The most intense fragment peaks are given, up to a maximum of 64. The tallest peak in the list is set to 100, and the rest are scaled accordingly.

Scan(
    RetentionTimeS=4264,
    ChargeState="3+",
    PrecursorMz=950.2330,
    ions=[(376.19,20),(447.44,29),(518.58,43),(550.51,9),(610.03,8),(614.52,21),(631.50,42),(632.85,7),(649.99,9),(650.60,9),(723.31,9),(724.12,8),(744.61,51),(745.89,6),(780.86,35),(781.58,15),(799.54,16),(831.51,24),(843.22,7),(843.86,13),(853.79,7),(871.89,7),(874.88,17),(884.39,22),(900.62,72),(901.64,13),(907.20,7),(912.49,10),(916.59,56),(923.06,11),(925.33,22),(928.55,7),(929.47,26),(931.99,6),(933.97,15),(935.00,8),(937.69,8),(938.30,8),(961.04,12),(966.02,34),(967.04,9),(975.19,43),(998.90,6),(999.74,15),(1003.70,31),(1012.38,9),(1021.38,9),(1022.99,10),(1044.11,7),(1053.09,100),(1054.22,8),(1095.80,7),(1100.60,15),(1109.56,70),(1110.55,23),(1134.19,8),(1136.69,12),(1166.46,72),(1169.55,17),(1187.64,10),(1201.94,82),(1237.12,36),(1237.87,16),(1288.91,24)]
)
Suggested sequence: (tmt)-K(tmt)AVQLTQAM(ox)DTSTVGVLLAAK(tmt)
Match confidence: 99%
Mods: a TMT 6/10/11-plex tag on the N-terminus, a TMT 6/10/11-plex tag on K1, oxidation on M9 and a TMT 6/10/11-plex tag on K21
Formula: C117[13C]12H225N28[15N]3O37S
Theoretical neutral mass: 2847.6712 Da
Mass error: +2.1 ppm
Explained intensity: 64%
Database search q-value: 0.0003
From protein: Protein transport protein Sec31A (SEC31A, O94979)
Residues: 729-749
Protein's organism: Homo sapiens
Neutral mass: 2847.677 Da
Order not fixed by the main ion series: K1-L5, Q7-A8, M9-D10, S12-T13
Labelled peaks:
m/z 447.44: y_2
m/z 518.58: y_3
m/z 631.50: y_4
m/z 744.61: y_5
m/z 900.62: y_7
m/z 999.74: y_8
m/z 1288.91: y_11
m/z 998.90: b_5
m/z 550.51: b_6^2
m/z 649.99: b_8^2
m/z 780.86: b_10^2
m/z 831.51: b_11^2
m/z 975.19: b_14^2
m/z 1003.70: b_15^2
m/z 1053.09: b_16^2
m/z 1109.56: b_17^2
m/z 1166.46: b_18^2
m/z 1201.94: b_19^2
m/z 1237.12: b_20^2
m/z 916.59: b_13-H2O^2
m/z 1044.11: b_16-H2O^2
m/z 614.52: y_4-NH3 or b_7^2
m/z 901.64: y_7 13C

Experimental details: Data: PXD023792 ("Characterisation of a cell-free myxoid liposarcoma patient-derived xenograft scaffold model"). In terms of species, the sample is from Homo sapiens. Sample conditions: material: decellularised tumour scaffold; clinical group: myxoid liposarcoma. Digestion was done with trypsin. How were the spectra acquired? On Orbitrap Fusion, using CID. Fragments were measured at unit resolution, so match them within 0.5 m/z.